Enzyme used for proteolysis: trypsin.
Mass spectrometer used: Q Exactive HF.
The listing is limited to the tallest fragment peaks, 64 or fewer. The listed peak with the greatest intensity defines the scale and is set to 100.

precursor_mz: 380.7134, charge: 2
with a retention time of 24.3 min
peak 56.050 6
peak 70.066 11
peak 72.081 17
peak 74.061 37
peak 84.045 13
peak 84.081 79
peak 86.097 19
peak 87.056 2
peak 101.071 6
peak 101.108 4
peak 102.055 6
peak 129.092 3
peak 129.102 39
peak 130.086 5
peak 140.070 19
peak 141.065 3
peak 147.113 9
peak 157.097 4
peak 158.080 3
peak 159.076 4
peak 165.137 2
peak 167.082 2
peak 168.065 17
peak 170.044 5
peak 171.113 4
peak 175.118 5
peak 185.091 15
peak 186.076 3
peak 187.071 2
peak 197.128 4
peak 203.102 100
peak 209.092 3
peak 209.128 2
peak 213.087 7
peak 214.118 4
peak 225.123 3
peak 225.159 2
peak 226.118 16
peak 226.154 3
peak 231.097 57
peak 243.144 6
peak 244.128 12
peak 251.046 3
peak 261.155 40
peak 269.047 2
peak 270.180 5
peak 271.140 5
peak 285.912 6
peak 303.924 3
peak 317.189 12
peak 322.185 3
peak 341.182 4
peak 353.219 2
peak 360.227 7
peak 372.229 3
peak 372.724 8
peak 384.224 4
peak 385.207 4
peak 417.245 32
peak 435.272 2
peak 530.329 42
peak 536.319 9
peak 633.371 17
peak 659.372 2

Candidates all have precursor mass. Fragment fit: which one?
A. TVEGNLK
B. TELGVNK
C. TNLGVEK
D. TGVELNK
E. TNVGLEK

B

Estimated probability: 99%
Fragment assignments: 72.081 V immonium; 74.061 a1; 84.045 E-H2O immonium; 84.081 K-NH3 immonium; 86.097 L/I immonium; 87.056 N immonium; 101.108 K immonium; 102.055 E immonium; 129.102 y1-H2O; 130.086 y1-NH3; 147.113 y1; 157.097 internal-GV; 171.113 internal-LG; 203.102 a2; 209.128 y4^2+; 213.087 b2-H2O; 214.118 internal-VN; 231.097 b2; 243.144 y2-H2O; 244.128 y2-NH3; 261.155 y2; 270.180 internal-LGV; 271.140 internal-GVN; 360.227 y3; 384.224 internal-LGVN; 417.245 y4; 530.329 y5; 659.372 y6